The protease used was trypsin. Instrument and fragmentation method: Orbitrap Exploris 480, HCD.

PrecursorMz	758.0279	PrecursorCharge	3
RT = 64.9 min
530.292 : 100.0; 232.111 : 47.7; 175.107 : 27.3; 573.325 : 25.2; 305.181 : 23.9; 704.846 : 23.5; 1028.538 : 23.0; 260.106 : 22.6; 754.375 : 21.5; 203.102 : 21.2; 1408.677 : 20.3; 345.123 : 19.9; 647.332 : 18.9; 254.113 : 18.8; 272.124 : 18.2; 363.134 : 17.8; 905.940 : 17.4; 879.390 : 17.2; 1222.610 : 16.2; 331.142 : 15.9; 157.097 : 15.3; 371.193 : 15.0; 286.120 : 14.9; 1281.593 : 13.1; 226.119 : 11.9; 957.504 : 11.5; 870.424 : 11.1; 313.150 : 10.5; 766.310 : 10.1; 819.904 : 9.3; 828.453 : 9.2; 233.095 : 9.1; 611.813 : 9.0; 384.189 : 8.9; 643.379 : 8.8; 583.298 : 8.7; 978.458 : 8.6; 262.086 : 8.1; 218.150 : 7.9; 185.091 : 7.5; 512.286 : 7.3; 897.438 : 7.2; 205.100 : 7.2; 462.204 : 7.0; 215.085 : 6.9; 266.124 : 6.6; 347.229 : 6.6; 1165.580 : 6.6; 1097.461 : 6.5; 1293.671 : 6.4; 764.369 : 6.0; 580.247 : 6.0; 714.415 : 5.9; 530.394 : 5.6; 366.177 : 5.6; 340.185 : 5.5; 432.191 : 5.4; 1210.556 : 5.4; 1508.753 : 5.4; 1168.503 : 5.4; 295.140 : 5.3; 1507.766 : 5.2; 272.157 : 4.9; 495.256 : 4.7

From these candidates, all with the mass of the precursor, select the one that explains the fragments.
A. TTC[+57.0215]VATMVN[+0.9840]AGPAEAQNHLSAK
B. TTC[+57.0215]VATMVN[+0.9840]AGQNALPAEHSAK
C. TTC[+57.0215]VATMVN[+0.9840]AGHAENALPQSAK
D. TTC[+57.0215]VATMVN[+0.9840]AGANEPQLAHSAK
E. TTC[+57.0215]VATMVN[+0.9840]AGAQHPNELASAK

Answer: C (TTC[+57.0215]VATMVN[+0.9840]AGHAENALPQSAK). Looking at matched b and y ions, we get 18 for A, 18 for B, 24 for C, 18 for D and 18 for E.

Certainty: confident, 99%
Labelled peaks: a2+ (175.107) | b2-H2O+ (185.091) | b2+ (203.102) | internal TM-CO (205.100) | internal TM-H2O (215.085) | y2+ (218.150) | internal PQ (226.119) | internal C[+57.0215]V-CO (232.111) | internal TM (233.095) | internal C[+57.0215]V (260.106) | internal TC[+57.0215] (262.086) | internal AGH (266.124) | internal PQS-H2O (295.140) | y3+ (305.181) | internal PQS (313.150) | internal C[+57.0215]VA (331.142) | b3-H2O+ (345.123) | b3+ (363.134) | internal PQSA (384.189) | internal TC[+57.0215]VA (432.191) | b4+ (462.204) | y5-H2O+ (512.286) | y5+ (530.292) | y11++ (583.298) | y12++ (611.813) | y6+ (643.379) | y13++ (647.332) | y14++ (704.846) | y7+ (714.415) | y15++ (754.375) | y16++ (819.904) | y8+ (828.453) | y17++ (870.424) | y18-NH3++ (897.438) | y18++ (905.940) | y9+ (957.504) | y10+ (1028.538) | y11+ (1165.580) | y12+ (1222.610) | y13+ (1293.671) | y14+ (1408.677) | y15+ (1507.766)